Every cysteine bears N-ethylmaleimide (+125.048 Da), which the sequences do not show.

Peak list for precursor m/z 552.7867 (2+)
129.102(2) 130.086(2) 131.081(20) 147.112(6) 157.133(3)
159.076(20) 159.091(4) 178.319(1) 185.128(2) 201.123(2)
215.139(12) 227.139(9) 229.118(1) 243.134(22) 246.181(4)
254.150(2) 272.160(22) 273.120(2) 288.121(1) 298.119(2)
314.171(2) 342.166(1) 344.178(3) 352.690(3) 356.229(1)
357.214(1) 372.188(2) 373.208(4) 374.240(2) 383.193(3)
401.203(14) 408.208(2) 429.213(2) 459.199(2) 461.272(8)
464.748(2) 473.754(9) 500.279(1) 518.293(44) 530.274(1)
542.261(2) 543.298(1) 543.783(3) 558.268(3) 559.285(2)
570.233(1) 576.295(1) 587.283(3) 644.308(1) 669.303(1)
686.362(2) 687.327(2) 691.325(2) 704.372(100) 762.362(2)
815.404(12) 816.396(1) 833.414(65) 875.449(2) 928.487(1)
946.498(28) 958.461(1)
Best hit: SALEWGSQVK
Certainty: 0.99
Modified residues: none
Calculated monoisotopic mass: 1103.5611 Da
Share of listed intensity explained: 92%
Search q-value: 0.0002
Fragment matches: 129.102 -> y(1)-H2O | 130.086 -> y(1)-NH3 | 131.081 -> a(2) | 147.112 -> y(1) | 157.133 -> int AL-CO | 159.076 -> b(2) | 159.091 -> Imm-W | 185.128 -> int AL | 215.139 -> int LE-CO | 243.134 -> int LE | 246.181 -> y(2) | 254.150 -> b(3)-H2O | 272.160 -> b(3) | 273.120 -> int GSQ | 314.171 -> int ALE | 344.178 -> y(6)-NH3²⁺ | 352.690 -> y(6)²⁺ | 356.229 -> y(3)-H2O | 357.214 -> y(3)-NH3 | 372.188 -> int GSQV | 373.208 -> a(4) | 374.240 -> y(3) | 383.193 -> b(4)-H2O | 401.203 -> b(4) | 408.208 -> y(7)-H2O²⁺ | 429.213 -> int LEW | 459.199 -> int WGSQ | 461.272 -> y(4) | 464.748 -> y(8)-H2O²⁺ | 473.754 -> y(8)²⁺ | 500.279 -> y(5)-H2O | 518.293 -> y(5) | 543.783 -> prec-H2O²⁺ | 559.285 -> a(5) | 587.283 -> b(5) | 644.308 -> b(6) | 686.362 -> y(6)-H2O | 704.372 -> y(6) | 815.404 -> y(7)-H2O | 816.396 -> y(7)-NH3 | 833.414 -> y(7) | 928.487 -> y(8)-H2O | 946.498 -> y(8) | 958.461 -> b(9)

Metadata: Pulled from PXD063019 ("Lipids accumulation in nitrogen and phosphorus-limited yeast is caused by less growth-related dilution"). Species in the dataset: Yarrowia lipolytica and Rhodotorula toruloides. For digestion, trypsin was used. For these spectra the fragmentation method was HCD.